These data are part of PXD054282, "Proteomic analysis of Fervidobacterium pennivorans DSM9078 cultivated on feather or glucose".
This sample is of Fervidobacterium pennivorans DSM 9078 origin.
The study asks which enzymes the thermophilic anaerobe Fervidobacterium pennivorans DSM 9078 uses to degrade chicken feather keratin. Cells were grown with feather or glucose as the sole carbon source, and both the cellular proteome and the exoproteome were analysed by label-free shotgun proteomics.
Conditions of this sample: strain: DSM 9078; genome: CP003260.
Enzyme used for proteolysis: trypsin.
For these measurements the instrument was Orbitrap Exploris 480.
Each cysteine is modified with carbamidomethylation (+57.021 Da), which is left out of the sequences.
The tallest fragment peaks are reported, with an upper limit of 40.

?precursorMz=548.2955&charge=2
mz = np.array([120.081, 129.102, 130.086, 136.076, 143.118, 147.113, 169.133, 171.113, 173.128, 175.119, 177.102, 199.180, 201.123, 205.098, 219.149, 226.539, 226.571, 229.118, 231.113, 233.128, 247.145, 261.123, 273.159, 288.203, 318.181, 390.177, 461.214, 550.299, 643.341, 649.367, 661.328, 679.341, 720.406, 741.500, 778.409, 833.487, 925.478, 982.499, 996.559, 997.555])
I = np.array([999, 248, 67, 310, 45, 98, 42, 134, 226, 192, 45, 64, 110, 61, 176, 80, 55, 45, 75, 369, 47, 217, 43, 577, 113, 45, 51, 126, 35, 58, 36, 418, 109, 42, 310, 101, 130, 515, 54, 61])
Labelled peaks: immonium F at 120.08, a2 at 143.12, b2 at 171.11, y1 at 175.12, GF-CO internal at 177.10, VE-CO internal at 201.12, GF internal at 205.10, FV-CO internal at 219.15, VE internal at 229.12, FV internal at 247.15, y2 at 288.20, b3 at 318.18, y4 at 550.30, y5-H2O at 661.33, y5 at 679.34, y6 at 778.41, y7 at 925.48, y8 at 982.50
Putative peptide: IGFVEFDLR
Confidence: 0.99
Modified residues: none | Monoisotopic mass: 1094.5760 Da | Precursor mass error: +0.4 ppm | Intensity explained: 62% | Cleavages seen: 7 of 8 | Source protein: Acetyltransferase, ribosomal protein N-acetylase (Ferpe_1306, H9UCZ0) | Taxon: Fervidobacterium pennivorans | Observed mass: 1094.576 Da | Residues the ladder does not order: F6-D7